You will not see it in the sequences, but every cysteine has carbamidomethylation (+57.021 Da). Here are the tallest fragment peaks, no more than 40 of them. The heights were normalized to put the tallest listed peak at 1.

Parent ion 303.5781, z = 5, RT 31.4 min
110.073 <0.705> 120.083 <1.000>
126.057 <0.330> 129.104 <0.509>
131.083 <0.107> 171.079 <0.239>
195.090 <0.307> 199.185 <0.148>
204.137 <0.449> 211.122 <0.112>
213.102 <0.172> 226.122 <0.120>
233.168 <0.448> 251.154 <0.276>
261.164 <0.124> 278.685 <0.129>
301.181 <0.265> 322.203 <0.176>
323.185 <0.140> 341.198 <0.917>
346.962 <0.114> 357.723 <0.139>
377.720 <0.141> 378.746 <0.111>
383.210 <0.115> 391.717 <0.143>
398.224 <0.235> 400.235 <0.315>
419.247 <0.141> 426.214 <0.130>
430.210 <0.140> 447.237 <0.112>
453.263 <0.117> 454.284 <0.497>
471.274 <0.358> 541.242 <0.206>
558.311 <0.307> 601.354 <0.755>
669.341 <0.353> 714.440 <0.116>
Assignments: 204.137 y_2, 341.198 y_3, 454.284 y_4, 601.354 y_5, 301.181 y_5²⁺, 714.440 y_6, 357.723 y_6²⁺, 129.104 y_1-H2O, 323.185 y_3-H2O, 426.214 b_4-H2O, 541.242 b_5-H2O, 669.341 b_6-H2O, 391.717 b_7-H2O²⁺, 195.090 int HG, 233.168 int IF-CO, 251.154 int LH, 261.164 int IF, 398.224 int FLH, 400.235 int RDK, 430.210 int SARD, 471.274 int ARDK, 110.073 imm. H, 120.083 imm. F
Hits:
* ESARDKIIFLHGK (probable)
Modified residues: none
Formula: C68H112N20O19
Intensity explained: 76%
Cleavages seen: 5 of 12
Protein: m7GpppX diphosphatase (DCPS, Q96C86)
Position in protein: 55-67
Organism: Homo sapiens
Measured neutral mass: 1512.854 Da

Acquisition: The sample analysed here came from Homo sapiens. Digestion enzyme: trypsin. Ion dissociation was performed by HCD.